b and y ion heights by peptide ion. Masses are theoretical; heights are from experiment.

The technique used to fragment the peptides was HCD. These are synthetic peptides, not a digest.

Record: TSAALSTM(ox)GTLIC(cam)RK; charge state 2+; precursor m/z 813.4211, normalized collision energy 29
147.113   21 y1
189.087   10 b2
260.124   47 b3
303.214   13 y2
331.161   72 b4
444.245   23 b5
463.245   37 y3
548.286   9 y9^2
576.329   19 y4
591.802   19 y10^2
648.344   35 y11^2
683.863   26 y12^2
689.413   11 y5
719.381   22 y13^2
847.482   50 y7
994.517   22 y8
1095.565   41 y9
1182.597   100 y10
1295.681   31 y11

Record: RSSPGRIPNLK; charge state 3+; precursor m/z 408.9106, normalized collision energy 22
147.113   29 y1
236.150   2 y4^2
243.127   1 b5^2
260.197   7 y2
292.692   1 y5^2
321.178   12 b6^2
331.172   3 b3
374.240   1 y3
377.720   12 b7^2
399.253   3 y7^2
426.246   2 b8^2
447.780   2 y8^2
471.293   8 y4
483.267   94 b9^2
485.247   1 b5
491.296   1 y9^2
534.812   3 y10^2
539.809   100 b10^2
584.377   3 y5
894.552   1 y8
1068.616   1 y10

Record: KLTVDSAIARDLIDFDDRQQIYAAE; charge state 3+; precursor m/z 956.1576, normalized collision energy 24
148.060   73 y1
219.098   87 y2
242.186   30 b2
290.135   22 y3
343.234   16 b3
442.302   21 b4
453.198   51 y4
557.329   29 b5
585.828   18 b11^2
642.370   17 b12^2
698.912   27 b13^2
756.425   72 b14^2
887.473   38 b16^2
944.986   45 b17^2
978.500   27 y8
1019.995   19 y17^2
1093.527   27 y9
1151.095   38 b20^2
1155.572   52 y20^2
1207.637   100 b21^2
1213.085   45 y21^2
1289.169   47 b22^2
1313.143   97 y23^2
1324.688   42 b23^2
1369.685   37 y24^2

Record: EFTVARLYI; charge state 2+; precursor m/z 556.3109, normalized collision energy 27
132.102   19 y1
277.118   17 b2
295.165   16 y2
367.732   3 y6^2
378.166   6 b3
408.249   1 y3
418.255   3 y7^2
491.790   1 y8^2
564.350   19 y4
635.388   100 y5
734.456   45 y6
817.457   13 b7
835.504   91 y7
980.520   9 b8
982.572   3 y8

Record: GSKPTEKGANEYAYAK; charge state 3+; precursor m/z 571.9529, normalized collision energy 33
147.113   22 y1
218.150   13 y2
273.156   6 b3
381.213   8 y3
428.730   2 b9^2
452.250   7 y4
550.273   5 b11^2
557.780   7 y10^2
600.299   4 b6
615.314   10 y5
622.301   5 y11^2
667.323   8 b13^2
672.825   11 y12^2
721.352   100 y13^2
744.356   10 y6
785.399   4 y14^2
858.399   7 y7
929.436   5 y8
986.458   21 y9
1114.553   6 y10